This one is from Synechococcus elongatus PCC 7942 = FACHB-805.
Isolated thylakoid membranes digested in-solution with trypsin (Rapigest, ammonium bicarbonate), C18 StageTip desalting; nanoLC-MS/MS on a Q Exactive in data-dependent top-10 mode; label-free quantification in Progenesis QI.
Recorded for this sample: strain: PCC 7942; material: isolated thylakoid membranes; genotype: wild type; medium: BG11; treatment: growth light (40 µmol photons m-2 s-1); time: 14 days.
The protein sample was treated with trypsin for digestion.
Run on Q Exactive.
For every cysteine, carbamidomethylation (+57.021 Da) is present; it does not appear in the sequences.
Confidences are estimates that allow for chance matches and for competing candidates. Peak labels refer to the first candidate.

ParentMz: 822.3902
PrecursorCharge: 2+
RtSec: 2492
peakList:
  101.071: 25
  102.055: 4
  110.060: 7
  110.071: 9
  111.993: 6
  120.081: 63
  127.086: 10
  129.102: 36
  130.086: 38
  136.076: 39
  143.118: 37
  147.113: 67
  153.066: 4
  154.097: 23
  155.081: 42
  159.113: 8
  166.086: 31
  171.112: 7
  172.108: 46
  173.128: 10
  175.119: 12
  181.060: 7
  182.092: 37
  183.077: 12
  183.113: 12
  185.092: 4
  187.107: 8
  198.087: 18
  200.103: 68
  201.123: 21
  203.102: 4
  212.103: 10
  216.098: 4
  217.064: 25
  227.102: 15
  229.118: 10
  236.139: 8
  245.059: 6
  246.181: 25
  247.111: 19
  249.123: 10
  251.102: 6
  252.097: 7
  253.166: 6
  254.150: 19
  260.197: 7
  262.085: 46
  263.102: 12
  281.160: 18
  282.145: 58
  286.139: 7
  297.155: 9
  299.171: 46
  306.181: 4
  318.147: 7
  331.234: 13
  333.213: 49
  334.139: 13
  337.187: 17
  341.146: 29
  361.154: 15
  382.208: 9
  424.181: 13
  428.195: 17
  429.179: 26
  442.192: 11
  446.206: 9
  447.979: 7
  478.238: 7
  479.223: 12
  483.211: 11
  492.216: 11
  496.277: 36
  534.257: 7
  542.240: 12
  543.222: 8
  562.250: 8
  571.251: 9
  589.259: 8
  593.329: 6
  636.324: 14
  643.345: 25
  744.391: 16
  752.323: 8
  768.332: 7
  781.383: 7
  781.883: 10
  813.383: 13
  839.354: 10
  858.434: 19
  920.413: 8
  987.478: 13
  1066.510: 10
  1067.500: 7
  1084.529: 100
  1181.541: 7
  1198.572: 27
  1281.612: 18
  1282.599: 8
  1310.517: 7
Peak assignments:
ion	m/z
y(1) +K	147.113
y(2) +V	246.181
y(3) +S	333.213
y(4) +Y	496.277
y(5) +F	643.345
y(6) +T	744.391
y(7) +N	858.434
y(8) +E	987.478
y(9) +P	1084.529
y(10) +N	1198.572
b(2) +QA	200.103
b(3) +V	299.171
b(4) +M(+15.99)	446.206
y(1)-H2O	129.102
y(1)-NH3	130.086
y(9)-H2O	1066.510
y(9)-NH3	1067.500
y(9)-NH3++	534.257
y(10)-NH3	1181.541
y(11)-CH4SO	1281.612
b(2)-H2O	182.092
b(2)-NH3	183.077
b(3)-H2O	281.160
b(3)-NH3	282.145
b(4)-CH4SO	382.208
b(4)-H2O	428.195
b(4)-NH3	429.179
b(5)-H2O	542.240
b(5)-NH3	543.222
b(7)-H2O	768.332
a(1)	101.071
a(2)	172.108
precursor-H2O++	813.383
int(AV-CO)	143.118
int(SV-CO)	159.113
int(AV)	171.112
int(SV)	187.107
int(NT-H2O)	198.087
int(NP)	212.103
int(NT)	216.098
int(PE)	227.102
int(VM(+15.99))	247.111
int(TF)	249.123
int(YS)	251.102
int(M(+15.99)N)	262.085
int(AVM(+15.99))	318.147
int(NPE)	341.146
int(VM(+15.99)N)	361.154
int(PENT)	442.192
int(PENTF)	589.259
int(PENTFY)	752.323
imm E	102.055
imm F	120.081
imm Y	136.076
Candidate sequences: {"QAVM(+15.99)NPENTFYSVK": "secure"}
Modified residues: oxidation on M4 | Theoretical neutral mass: 1642.7661 Da | Error: -0.2 ppm | Explained intensity: 71% | Backbone bonds with an ion: 12 of 13 | Order not shown by the fragments: Q1-A2